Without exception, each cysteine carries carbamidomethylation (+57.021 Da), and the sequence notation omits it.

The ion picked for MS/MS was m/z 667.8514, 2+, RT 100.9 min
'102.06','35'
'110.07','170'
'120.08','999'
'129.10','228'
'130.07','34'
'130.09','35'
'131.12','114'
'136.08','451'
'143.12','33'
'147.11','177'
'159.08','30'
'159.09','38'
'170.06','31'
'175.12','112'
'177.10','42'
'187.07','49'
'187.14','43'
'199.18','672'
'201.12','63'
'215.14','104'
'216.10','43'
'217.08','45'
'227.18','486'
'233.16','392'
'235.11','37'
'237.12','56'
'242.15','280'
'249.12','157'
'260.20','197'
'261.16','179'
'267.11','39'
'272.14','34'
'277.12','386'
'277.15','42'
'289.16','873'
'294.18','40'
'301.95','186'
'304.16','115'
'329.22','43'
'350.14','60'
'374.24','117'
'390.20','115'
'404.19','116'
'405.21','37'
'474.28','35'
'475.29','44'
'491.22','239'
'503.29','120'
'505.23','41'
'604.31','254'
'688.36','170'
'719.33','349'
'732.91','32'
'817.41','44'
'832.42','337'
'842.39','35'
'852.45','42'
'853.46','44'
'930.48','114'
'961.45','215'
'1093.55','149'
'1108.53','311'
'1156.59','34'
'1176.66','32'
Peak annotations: 175.12 y1 +R | 289.16 y2 +N | 404.19 y3 +N[Deamidated] | 491.22 y4 +S | 604.31 y5 +L | 719.33 y6 +D | 832.42 y7 +L | 961.45 y8 +E | 1108.53 y9 +F | 227.18 b2 +LL | 374.24 b3 +F | 503.29 b4 +E | 272.14 y2-NH3 | 199.18 a2 | 475.29 a4 | 201.12 internal LS | 233.16 internal LF-CO | 249.12 internal FE-CO | 261.16 internal LF | 277.12 internal FE | 390.20 internal LFE | 505.23 internal FELD | 102.06 immonium E | 120.08 immonium F
Likeliest peptide: LLFELDLSN[Deamidated]NR [99%]
Mods: deamidation on N9
Elemental formula: C59H95N15O20
Monoisotopic mass: 1333.6878 Da
Precursor error: +0.3 ppm
Explained intensity: 65%
Observed mass: 1333.688 Da
Order not shown by the fragments: none

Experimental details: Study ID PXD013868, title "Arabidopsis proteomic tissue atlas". This one is from Arabidopsis thaliana. Recorded for this sample: strain: Columbia-0; genotype: wild type. enzyme=trypsin. Instrument and fragmentation method: Q Exactive HF, HCD.